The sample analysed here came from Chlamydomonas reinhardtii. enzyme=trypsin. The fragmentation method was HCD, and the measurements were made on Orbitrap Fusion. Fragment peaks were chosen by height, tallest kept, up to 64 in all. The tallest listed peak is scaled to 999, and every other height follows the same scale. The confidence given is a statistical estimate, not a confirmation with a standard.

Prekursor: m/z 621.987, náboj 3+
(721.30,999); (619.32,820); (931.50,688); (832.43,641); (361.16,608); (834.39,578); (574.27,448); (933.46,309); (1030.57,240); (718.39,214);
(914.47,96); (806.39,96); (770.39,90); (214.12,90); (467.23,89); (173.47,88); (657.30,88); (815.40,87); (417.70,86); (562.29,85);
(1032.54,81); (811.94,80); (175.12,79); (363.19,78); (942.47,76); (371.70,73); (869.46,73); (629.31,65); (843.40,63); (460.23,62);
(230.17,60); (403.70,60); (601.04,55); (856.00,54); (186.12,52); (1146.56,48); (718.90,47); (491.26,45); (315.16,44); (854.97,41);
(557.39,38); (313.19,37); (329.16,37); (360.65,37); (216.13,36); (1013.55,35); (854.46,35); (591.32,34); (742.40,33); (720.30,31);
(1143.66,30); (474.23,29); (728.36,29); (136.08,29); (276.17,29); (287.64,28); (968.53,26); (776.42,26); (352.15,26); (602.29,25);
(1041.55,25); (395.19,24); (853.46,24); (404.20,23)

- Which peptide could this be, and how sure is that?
  (tmt)-DDNM(ox)IVVNVGAQSTR (confidence 0.99)

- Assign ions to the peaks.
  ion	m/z
y1	175.12
VN-CO internal	186.12
VN internal	214.12
intact tag	230.17
y2	276.17
VVN internal	313.19
b2	460.23
y4-NH3	474.23
y4	491.26
y5	562.29
b3	574.27
y6-NH3	602.29
y6	619.32
b4-CH4SO	657.30
y7	718.39
b4	721.30
b5-CH4SO	770.39
a5	806.39
y8-NH3	815.40
y8	832.43
b5	834.39
b6-CH4SO	869.46
y9-NH3	914.47
y9	931.50
b6	933.46
b7-CH4SO	968.53
y10-NH3	1013.55
y10	1030.57
b8	1146.56

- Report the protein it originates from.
  Autolysin (P31178), residues 489 to 503; number of other genes with the same peptide: 1.

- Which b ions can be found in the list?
  b2, b3, b4, b5, b6 and b8.

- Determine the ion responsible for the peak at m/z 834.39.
  The peak at m/z 834.39 comes from b5, that is, the first 5 residues (DDNMI), charge 1+.

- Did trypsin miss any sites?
  No, none.